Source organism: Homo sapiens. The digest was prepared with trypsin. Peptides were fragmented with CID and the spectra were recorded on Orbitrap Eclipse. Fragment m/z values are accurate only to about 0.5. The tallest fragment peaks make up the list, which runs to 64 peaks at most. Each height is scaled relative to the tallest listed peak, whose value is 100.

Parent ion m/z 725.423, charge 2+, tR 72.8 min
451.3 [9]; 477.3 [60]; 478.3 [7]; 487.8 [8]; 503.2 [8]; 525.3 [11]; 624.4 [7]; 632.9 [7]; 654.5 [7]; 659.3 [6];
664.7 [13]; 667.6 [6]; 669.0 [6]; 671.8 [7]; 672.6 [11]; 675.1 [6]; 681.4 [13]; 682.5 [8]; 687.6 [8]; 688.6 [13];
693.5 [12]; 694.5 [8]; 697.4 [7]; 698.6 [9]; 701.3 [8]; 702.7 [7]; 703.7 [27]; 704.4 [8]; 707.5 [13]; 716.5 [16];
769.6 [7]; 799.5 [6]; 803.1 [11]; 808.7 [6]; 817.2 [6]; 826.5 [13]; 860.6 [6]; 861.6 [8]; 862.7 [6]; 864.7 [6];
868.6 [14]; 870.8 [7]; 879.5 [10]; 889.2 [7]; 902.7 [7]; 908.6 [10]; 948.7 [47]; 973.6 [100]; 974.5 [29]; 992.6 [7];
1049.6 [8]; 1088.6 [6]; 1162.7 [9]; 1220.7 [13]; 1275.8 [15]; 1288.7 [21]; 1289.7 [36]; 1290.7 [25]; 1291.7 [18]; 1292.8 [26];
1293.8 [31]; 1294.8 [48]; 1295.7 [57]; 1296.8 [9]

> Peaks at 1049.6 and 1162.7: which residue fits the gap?
The gap is 113.1, which matches leucine or isoleucine (L/I), residue mass 113.1.

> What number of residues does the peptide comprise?
11 residues.

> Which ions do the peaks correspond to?
769.6 (y7) | 826.5 (y8) | 973.6 (y9) | 487.8 (y9²⁺) | 1088.6 (y10) | 477.3 (b2) | 624.4 (b3) | 681.4 (b4) | 879.5 (b6) | 992.6 (b7) | 1049.6 (b8) | 1162.7 (b9) | 1275.8 (b10) | 654.5 (y6-H2O) | 861.6 (b6-H2O) | 716.5 (prec-H2O²⁺) | 478.3 (b2 M+1)

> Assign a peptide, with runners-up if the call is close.
* [+304.2071]-GDFGPTLGLLR (99%)

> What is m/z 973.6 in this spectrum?
That peak, m/z 973.6, is y9: the last 9 residues (FGPTLGLLR), charge 1+.

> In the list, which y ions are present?
y7, y8, y9 and y10.

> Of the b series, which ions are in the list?
b2, b3, b4, b6, b7, b8, b9 and b10.